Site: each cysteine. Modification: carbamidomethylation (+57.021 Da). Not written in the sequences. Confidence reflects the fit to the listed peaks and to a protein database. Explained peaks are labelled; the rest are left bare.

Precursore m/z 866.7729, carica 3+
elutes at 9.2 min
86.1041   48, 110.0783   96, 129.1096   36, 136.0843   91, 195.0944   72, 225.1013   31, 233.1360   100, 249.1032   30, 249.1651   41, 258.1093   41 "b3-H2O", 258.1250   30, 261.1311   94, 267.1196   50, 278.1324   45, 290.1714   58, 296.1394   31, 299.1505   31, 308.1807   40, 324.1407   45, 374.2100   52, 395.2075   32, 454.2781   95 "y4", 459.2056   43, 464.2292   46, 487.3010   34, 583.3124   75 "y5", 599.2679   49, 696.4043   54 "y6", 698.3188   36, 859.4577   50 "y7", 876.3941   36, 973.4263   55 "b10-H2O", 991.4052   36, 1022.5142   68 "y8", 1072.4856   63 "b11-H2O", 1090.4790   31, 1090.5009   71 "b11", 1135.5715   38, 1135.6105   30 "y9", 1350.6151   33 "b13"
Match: TSSVAYSHASVPYLLYYLEHGLK [0.90]
PTMs: none | Elemental formula: C122H180N28O35 | Mass error: -7.6 ppm | Share of listed intensity explained: 31% | Cleavages seen: 8 of 22 | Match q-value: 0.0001 | Order not shown by the fragments: T1-V11, P12-Y13, H20-K23

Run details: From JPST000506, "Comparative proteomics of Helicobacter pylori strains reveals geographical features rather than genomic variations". The sample: organism: Helicobacter pylori. Protease used: trypsin.